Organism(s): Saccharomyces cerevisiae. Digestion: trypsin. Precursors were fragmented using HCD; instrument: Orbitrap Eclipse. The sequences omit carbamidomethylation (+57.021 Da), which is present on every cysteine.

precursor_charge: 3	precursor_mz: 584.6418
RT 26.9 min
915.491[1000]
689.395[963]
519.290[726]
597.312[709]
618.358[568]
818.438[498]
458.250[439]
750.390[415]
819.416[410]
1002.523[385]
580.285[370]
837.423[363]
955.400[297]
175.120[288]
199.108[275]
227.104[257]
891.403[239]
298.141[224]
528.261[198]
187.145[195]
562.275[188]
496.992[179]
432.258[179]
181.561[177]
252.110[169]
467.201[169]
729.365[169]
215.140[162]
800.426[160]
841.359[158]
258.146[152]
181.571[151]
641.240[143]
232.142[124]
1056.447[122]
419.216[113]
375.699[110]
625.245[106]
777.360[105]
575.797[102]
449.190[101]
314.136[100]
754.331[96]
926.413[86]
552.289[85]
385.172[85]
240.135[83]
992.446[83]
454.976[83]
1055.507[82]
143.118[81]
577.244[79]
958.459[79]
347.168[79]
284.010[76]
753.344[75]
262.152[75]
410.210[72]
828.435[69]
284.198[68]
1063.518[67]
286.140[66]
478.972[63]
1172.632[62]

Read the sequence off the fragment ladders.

The uncharged mass of the precursor at m/z 584.6418 (3+) is 1750.904 Da.

y series | from C-terminus | start H2O + H+ (19.018):
y1 175.120: +156.102 = R
y2 262.152: +87.032 = S
y? 432.258: +170.106 = a gap that fits A + V, or G + L/I (order open)
y? 519.290: +87.032 = S
y? 618.358: +99.068 = V
y? 689.395: +71.037 = A
y? 818.438: +129.043 = E
y? 915.491: +97.053 = P
y? 1002.523: +87.032 = S
y? 1172.632: +170.109 = a gap that fits A + V, or G + L/I (order open)
From the final y ion to the full peptide (MH+): 579.28 = residues not identified by this step

From the N-terminus, the b series, with one proton (1.007) as its origin:
b2 252.110: +251.103 = a gap that fits H + N (order open)
b4 467.201: +215.091 = a gap that fits N + T, or Q + S (order open)
b5 580.285: +113.084 = L/I
b? 750.390: +170.105 = a gap that fits A + V, or G + L/I (order open)
b? 837.423: +87.033 = S
b? 1063.518: +226.095 = a gap that fits E + P (order open)

Reading, N- to C-terminus: {251.103}{215.091}L{170.105}SPEAVS{170.106}SR (unresolved stretches are given as masses). L is written for L/I.

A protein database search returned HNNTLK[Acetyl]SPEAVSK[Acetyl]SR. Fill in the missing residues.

Gap 251.103 -> HN (251.102)
Gap 215.091 -> NT (215.091)
Gap 170.105 -> K[Acetyl] (170.106)
Gap 170.106 -> K[Acetyl] (170.106)
Whole peptide: calculated 1750.896 Da, measured 1750.904.

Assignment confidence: very likely, 90%
Fragment matches: y1 at 175.120, y2 at 262.152, y3 at 432.258, y4 at 519.290, y5 at 618.358, y6 at 689.395, y7 at 818.438, y8 at 915.491, y8^2 at 458.250, y9 at 1002.523, y10 at 1172.632, b2 at 252.110, b4 at 467.201, b5 at 580.285, b6 at 750.390, b6^2 at 375.699, b7 at 837.423, b7^2 at 419.216, b9 at 1063.518, y7-H2O at 800.426, b4-H2O at 449.190, b5-H2O at 562.275, b7-H2O at 819.416, b7-H2O^2 at 410.210, a5 at 552.289, internal-TL-CO at 187.145, internal-PE-CO at 199.108, internal-TL at 215.140, internal-PE at 227.104, internal-K[Acetyl]S-H2O at 240.135, internal-K[Acetyl]S at 258.146, internal-LK[Acetyl] at 284.198, internal-PEA at 298.141, internal-SPE at 314.136, internal-SPEA at 385.172, imm K(ac) at 143.118